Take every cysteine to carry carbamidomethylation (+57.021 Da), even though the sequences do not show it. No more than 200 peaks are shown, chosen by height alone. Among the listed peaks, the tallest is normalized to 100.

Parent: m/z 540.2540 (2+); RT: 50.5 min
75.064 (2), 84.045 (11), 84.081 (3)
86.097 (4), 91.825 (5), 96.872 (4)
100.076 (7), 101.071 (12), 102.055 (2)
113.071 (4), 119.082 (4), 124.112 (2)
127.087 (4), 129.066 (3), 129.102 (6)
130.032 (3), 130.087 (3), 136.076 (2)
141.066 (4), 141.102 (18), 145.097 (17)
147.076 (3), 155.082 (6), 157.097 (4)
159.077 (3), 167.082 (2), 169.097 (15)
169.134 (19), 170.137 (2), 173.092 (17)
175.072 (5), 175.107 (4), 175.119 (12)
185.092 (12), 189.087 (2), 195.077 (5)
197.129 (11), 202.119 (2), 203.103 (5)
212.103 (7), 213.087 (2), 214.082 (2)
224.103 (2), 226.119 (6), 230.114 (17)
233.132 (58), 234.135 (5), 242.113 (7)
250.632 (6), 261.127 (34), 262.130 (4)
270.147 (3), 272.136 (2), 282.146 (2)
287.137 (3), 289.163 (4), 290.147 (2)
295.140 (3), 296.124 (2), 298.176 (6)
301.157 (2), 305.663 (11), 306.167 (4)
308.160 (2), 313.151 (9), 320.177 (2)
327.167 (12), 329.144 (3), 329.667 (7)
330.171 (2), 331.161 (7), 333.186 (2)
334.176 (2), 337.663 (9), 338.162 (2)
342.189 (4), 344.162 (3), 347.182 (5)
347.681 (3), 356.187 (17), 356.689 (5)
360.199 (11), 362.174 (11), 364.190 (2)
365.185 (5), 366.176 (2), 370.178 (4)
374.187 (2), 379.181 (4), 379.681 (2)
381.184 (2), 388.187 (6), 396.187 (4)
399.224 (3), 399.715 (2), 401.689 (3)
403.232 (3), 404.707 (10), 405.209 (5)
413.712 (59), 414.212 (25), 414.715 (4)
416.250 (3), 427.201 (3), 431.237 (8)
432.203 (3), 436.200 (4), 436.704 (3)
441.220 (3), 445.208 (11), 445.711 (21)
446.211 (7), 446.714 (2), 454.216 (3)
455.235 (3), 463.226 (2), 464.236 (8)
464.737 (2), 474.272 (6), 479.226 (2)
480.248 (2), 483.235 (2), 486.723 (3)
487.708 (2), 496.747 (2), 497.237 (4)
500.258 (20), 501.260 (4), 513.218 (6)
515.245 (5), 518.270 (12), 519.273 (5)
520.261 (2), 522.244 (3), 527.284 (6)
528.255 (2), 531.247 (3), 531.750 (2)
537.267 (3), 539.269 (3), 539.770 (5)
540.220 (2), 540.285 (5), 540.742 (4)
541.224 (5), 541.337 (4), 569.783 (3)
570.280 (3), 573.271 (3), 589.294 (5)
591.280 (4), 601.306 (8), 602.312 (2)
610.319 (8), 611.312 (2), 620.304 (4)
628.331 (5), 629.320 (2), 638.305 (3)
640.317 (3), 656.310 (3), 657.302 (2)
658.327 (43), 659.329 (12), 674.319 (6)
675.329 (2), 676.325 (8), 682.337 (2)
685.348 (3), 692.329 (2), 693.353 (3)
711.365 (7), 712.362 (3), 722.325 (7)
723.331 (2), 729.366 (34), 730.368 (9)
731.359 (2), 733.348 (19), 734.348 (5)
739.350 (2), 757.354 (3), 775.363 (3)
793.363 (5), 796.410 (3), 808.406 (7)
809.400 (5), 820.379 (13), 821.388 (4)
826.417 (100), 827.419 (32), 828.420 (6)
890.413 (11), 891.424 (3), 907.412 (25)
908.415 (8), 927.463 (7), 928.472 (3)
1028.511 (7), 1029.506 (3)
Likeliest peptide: ATSSGSDALDR - high, 99%
Mods: none | Precursor mass error: +4.0 ppm | Intensity explained: 13% | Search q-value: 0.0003
Peaks accounted for: [(86.10, "imm(L/I)"), (145.10, "a2"), (155.08, "b2-H2O"), (173.09, "b2"), (175.12, "y1"), (242.11, "b3-H2O"), (272.14, "y2-H2O"), (290.15, "y2"), (329.14, "b4-H2O"), (401.69, "y8-H2O^2"), (403.23, "y3"), (445.21, "y9-H2O^2"), (474.27, "y4"), (531.25, "precursor-H2O^2"), (531.75, "precursor-H2O^2 13C"), (589.29, "y5"), (676.33, "y6"), (733.35, "y7"), (734.35, "y7 13C"), (820.38, "y8"), (821.39, "y8 13C"), (907.41, "y9"), (908.42, "y9 13C")]

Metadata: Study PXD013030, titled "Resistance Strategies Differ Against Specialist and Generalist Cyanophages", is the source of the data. Experimental condition: organism: Synechococcus; treatment: cyanophage infection. The peptides result from digestion with trypsin. Data were collected with HCD fragmentation on Q Exactive.